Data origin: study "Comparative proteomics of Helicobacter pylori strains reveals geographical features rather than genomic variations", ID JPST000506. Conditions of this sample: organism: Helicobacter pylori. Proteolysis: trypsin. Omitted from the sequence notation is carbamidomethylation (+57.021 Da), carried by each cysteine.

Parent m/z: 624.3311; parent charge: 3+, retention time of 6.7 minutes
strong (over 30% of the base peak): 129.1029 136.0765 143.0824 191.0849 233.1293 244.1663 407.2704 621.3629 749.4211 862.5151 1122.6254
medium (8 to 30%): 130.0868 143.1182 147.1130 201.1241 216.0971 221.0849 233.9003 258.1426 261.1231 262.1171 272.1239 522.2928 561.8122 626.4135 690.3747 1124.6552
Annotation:
129.10 → y1-H2O
130.09 → y1-NH3
136.08 → imm(Y)
147.11 → y1
191.08 → a2
233.13 → internal PY-CO
261.12 → internal PY
262.12 → internal NF
407.27 → y3
522.29 → y4
561.81 → y9++
621.36 → y5
749.42 → y6
862.52 → y7
1122.63 → y9
Possible sequences: {"SMLNFGVPYLQVDFLK": "fairly confident, 90%"}
Modified residues: none | Chemical formula: C89H135N19O23S | Matched intensity: 65% | Bonds covered: 7 of 15 | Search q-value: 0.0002 | Precursor neutral mass: 1869.971 Da